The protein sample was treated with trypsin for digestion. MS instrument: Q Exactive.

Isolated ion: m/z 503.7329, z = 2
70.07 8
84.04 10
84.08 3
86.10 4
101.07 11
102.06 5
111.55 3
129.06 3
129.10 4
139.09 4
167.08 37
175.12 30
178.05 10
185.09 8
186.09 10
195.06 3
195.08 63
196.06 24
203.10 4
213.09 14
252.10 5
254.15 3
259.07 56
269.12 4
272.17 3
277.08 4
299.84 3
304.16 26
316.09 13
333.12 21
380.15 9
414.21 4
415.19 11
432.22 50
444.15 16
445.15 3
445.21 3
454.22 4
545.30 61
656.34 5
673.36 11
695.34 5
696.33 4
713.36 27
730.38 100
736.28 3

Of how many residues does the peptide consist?
Residue count: 8.

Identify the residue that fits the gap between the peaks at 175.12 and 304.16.
The match is glutamate (E): gap 129.04, residue mass 129.04.

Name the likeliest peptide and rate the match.
EM(ox)GQLQER
Assignment confidence: 0.99

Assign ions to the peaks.
* 175.12 = y1 +R
* 304.16 = y2 +E
* 432.22 = y3 +Q
* 545.30 = y4 +L
* 673.36 = y5 +Q
* 730.38 = y6 +G
* 277.08 = b2 +EM(ox)
* 414.21 = y3-H2O
* 415.19 = y3-NH3
* 656.34 = y5-NH3
* 713.36 = y6-NH3
* 213.09 = b2-CH4SO
* 259.07 = b2-H2O
* 316.09 = b3-H2O
* 444.15 = b4-H2O
* 102.06 = a1
* 186.09 = GQ internal
* 333.12 = M(ox)GQ internal
* 84.04 = E-H2O immonium
* 86.10 = L/I immonium
* 101.07 = Q immonium

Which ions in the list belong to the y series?
y1, y2, y3, y4, y5 and y6.

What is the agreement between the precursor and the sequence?
The expected m/z is 503.7347, making the error -3.7 ppm.